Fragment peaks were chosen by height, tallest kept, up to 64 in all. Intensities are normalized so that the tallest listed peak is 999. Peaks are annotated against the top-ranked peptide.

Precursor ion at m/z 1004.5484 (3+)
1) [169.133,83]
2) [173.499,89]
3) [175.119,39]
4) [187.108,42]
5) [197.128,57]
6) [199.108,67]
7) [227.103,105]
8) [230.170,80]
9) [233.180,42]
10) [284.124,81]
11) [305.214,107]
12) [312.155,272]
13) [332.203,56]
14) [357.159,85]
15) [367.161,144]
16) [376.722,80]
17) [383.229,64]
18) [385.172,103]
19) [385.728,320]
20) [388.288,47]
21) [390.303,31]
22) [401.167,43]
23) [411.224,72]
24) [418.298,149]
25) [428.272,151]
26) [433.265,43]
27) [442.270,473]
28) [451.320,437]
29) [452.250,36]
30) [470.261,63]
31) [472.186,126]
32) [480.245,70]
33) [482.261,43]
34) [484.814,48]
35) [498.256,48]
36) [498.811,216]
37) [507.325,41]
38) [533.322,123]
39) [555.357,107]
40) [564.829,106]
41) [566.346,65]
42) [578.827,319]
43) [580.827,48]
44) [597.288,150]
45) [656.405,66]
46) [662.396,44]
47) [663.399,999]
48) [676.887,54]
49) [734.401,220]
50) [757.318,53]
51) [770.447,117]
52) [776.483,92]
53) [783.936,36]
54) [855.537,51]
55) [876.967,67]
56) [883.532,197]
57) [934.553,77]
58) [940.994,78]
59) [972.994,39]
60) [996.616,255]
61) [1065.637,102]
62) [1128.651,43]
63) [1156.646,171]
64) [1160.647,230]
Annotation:
  169.13 internal-PV-CO
  197.13 internal-PV
  199.11 internal-PE-CO
  227.10 internal-PE
  284.12 internal-PEG
  305.21 tag ion
  312.16 internal-PVD
  332.20 y_3++
  357.16 internal-C(+57.02)PV
  376.72 b_4-H2O++
  385.17 internal-PEGT
  385.73 b_4++
  390.30 a_1
  401.17 internal-DVAD
  411.22 internal-PVDV
  418.30 b_1
  433.27 b_5-H2O++
  442.27 b_5++
  451.32 y_1
  472.19 internal-C(+57.02)PVD
  482.26 internal-PVDVA
  498.26 internal-PEGTL
  498.81 b_6++
  555.36 b_2
  566.35 y_2
  578.83 b_7++
  580.83 y_8++
  597.29 internal-PVDVAD
  656.41 b_3
  663.40 y_3
  676.89 b_9++
  734.40 b_10++
  770.45 b_4
  776.48 y_4
  783.94 b_11++
  855.54 a_5
  876.97 b_13++
  883.53 b_5
  934.55 y_6
  996.62 b_6
  1128.65 a_7
  1156.65 b_7
  1160.65 y_8
Interpretation: (+304.21)-LHTNLLC(+57.02)PVDVADVPEGTLPDK(+304.21) (99%)
PTMs: a TMTpro tag on the N-terminus, carbamidomethylation on C7 and a TMTpro tag on K22
Formula: C121[13C]14H221N29[15N]4O41S
Precursor mass error: -2.0 ppm
Cleavages seen: 17 of 21
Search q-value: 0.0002
Protein's organism: Rattus norvegicus
Measured neutral mass: 3010.623 Da
Stretches of unproven order: P8-V9, A12-D13, P15-E16, G17-T18

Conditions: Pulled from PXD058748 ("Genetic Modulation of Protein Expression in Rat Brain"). Sample origin: Rattus norvegicus. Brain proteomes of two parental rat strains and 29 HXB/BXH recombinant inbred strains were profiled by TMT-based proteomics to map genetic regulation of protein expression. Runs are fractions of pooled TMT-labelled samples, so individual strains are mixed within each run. Sample details: material: whole brain. The protein sample was treated with trypsin for digestion. How were the spectra acquired? On Orbitrap Fusion, using HCD.